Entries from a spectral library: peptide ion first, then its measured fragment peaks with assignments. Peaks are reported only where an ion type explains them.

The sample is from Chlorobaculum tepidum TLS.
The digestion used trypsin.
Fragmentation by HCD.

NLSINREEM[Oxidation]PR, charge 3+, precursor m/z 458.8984
- mz:630.822, i:10, assignment:y10++
- mz:598.823, i:14, assignment:y10-CH4SO++
- mz:574.280, i:45, assignment:y9++
- mz:542.281, i:100, assignment:y9-CH4SO++
- mz:530.764, i:21, assignment:y8++
- mz:498.764, i:24, assignment:y8-CH4SO++
- mz:474.223, i:17, assignment:y7++
- mz:442.222, i:9, assignment:y7-CH4SO++
- mz:355.209, i:10, assignment:y3-CH4SO+
- mz:272.171, i:14, assignment:y2+
- mz:255.145, i:13, assignment:y2-NH3+
- mz:228.134, i:12, assignment:b2+
- mz:200.139, i:53, assignment:a2+
Confidence: near certain, 99%

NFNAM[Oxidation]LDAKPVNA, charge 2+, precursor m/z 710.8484
- mz:827.462, i:17, assignment:y8+
- mz:714.378, i:33, assignment:y7+
- mz:599.352, i:28, assignment:y6+
- mz:528.314, i:17, assignment:y5+
- mz:511.290, i:15, assignment:y5-NH3+
- mz:447.195, i:40, assignment:b4+
- mz:400.219, i:77, assignment:y4+
- mz:383.193, i:28, assignment:y4-NH3+
- mz:376.159, i:36, assignment:b3+
- mz:359.137, i:21, assignment:b3-NH3+
- mz:333.124, i:17, assignment:internal NAM[Oxidation]
- mz:311.172, i:15, assignment:internal PVN
- mz:262.119, i:74, assignment:b2+
- mz:261.126, i:15, assignment:internal M[Oxidation]L
- mz:245.094, i:44, assignment:b2-NH3+
- mz:234.124, i:100, assignment:a2+
- mz:204.097, i:29, assignment:y2+
- mz:197.128, i:14, assignment:internal PV
- mz:187.071, i:19, assignment:y2-NH3+
- mz:186.087, i:17, assignment:y2-H2O+
Confidence: near certain, 99%